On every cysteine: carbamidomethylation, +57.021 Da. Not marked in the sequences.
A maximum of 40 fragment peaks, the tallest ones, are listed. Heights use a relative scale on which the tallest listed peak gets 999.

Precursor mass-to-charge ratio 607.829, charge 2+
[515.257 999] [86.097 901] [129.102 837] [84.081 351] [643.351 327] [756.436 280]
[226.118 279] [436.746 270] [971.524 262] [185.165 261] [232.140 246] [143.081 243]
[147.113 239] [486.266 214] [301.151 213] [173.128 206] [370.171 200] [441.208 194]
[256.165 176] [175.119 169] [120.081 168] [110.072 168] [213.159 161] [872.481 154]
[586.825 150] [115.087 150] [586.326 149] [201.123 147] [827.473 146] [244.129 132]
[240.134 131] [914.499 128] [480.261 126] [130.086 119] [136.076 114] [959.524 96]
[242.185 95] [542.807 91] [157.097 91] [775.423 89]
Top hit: (+43.01)-SLGSALKPGEGR
Estimated confidence: 0.99
Calculated mass: 1213.6415 Da
From protein: Tripartite motif-containing protein 29 (TRIM29, Q14134)
Species: Homo sapiens
Neutral mass: 1213.643 Da
Peaks accounted for:
- 515.257: y5
- 86.097: imm(L/I)
- 84.081: imm(K-NH3)
- 643.351: y6
- 756.436: y7
- 226.118: b2-H2O
- 971.524: y10
- 232.140: y2
- 486.266: y10²⁺
- 301.151: b3
- 370.171: b4-H2O
- 441.208: b5-H2O
- 175.119: y1
- 827.473: y8
- 244.129: b2
- 914.499: y9
- 242.185: LK internal
- 542.807: y11²⁺

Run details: The sample material stems from Homo sapiens. Conditions of this sample: material: lung tissue; clinical group: lung squamous cell carcinoma tumor; method: label-free LC-MS/MS, Q Exactive, basic reversed-phase fractionation; fraction: bRPLC fraction 08. Digestion of the proteins employed trypsin. The spectra were recorded with HCD fragmentation.